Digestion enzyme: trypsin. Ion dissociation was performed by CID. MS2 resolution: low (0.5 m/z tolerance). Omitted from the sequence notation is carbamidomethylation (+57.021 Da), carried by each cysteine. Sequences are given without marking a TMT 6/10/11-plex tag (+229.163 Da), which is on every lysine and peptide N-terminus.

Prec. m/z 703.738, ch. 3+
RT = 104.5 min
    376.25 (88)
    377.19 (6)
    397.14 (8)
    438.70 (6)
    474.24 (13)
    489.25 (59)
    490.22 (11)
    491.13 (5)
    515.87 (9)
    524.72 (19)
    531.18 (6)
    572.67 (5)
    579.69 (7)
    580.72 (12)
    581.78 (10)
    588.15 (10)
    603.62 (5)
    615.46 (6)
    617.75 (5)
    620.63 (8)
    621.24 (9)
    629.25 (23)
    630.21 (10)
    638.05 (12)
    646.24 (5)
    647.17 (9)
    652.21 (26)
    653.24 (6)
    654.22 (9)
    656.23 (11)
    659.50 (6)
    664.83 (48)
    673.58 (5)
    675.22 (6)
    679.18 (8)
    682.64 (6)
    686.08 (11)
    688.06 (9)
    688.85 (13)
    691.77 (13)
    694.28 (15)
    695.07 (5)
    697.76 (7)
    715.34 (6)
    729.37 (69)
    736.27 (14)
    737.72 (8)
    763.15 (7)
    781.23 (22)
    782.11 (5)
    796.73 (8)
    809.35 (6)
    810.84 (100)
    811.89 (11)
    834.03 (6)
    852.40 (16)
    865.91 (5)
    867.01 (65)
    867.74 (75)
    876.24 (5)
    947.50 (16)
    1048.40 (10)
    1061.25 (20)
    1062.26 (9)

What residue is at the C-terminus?
Residue: lysine (K).

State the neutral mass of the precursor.
Take the m/z, subtract 1.00728, multiply what remains by 3, and you get 2108.192 Da.

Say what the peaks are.
376.25 (y1 +K); 489.25 (y2 +L); 652.21 (y3 +Y); 781.23 (y4 +E); 852.40 (y5 +A); 1048.40 (y7 +PV); 524.72 (y7++); 947.50 (b7); 474.24 (b7++); 531.18 (b8++ +N); 579.69 (b9++ +P); 629.25 (b10++ +V); 664.83 (b11++ +A); 729.37 (b12++ +E); 810.84 (b13++ +Y); 867.74 (b14++ +L); 515.87 (y7-H2O++); 377.19 (y1 isotope); 490.22 (y2 isotope); 653.24 (y3 isotope); 782.11 (y4 isotope)

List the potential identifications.
#1 AFDSLLANPVAEYLK | 0.99

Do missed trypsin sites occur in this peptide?
Zero missed sites.

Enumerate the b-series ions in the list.
b7, b8, b9, b10, b11, b12, b13 and b14.

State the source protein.
Adenylyl cyclase-associated protein 1 (Cap1, P40124), residues 45 to 59.

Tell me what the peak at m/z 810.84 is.
For m/z 810.84, the assignment is b13++: the first 13 residues (AFDSLLANPVAEY), charge 2+.